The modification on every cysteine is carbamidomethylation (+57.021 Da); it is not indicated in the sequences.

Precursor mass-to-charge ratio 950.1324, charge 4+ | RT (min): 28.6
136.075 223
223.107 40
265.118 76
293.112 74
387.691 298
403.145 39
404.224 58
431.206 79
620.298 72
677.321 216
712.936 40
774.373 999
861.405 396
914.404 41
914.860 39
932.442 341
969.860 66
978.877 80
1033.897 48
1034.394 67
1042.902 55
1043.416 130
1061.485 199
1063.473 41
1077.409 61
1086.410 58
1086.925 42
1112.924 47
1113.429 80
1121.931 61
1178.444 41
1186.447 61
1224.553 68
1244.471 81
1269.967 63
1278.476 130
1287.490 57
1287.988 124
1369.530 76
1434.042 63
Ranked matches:
- EYGSQEGKHDYDDSSEEQSAEDSYEASPGSETQR [0.90]
Modifications: none; Mass error: +0.0 ppm; Explained intensity: 86%; Bond coverage: 14 of 33; From protein: RNA-binding protein 10 (RBM10, P98175); Protein's organism: Homo sapiens
What each peak is:
* 774.373 = y7
* 861.405 = y8
* 932.442 = y9
* 387.691 = y7^2
* 136.075 = immonium Y
* 677.321 = y6
* 1061.485 = y10
* 1278.476 = b23-18^2
* 1287.988 = b23^2 iso1
* 978.877 = b17^2
* 1113.429 = b20-17^2
* 431.206 = y8^2
* 265.118 = a2
* 293.112 = b2
* 620.298 = y5
* 1224.553 = y11
* 1034.394 = b18-17^2
* 969.860 = b17-18^2
* 1077.409 = b19-18^2
* 1121.931 = b20^2
* 1186.447 = b21^2
* 1086.410 = b19^2
* 404.224 = y3
* 1287.490 = b23^2
* 1042.902 = b18^2
* 1033.897 = b18-18^2
* 1112.924 = b20-18^2
* 403.145 = SAED internal

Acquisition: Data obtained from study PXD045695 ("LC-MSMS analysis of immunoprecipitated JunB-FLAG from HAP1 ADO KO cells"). Material from Homo sapiens was analysed. Conditions of this sample: strain: HAP1; material: cells; genotype: ADO knockout, transfected with JUNB-FLAG plasmid; health: chronic myelogenous leukemia derived cell line; treatment: non-targeting control siRNA; dose: 25 nM siRNA; medium: IMDM; extract: JUNB-FLAG immunoprecipitation (Flag-Trap), Arg-C digest. For these measurements the instrument was Orbitrap Eclipse and fragmentation was done by HCD.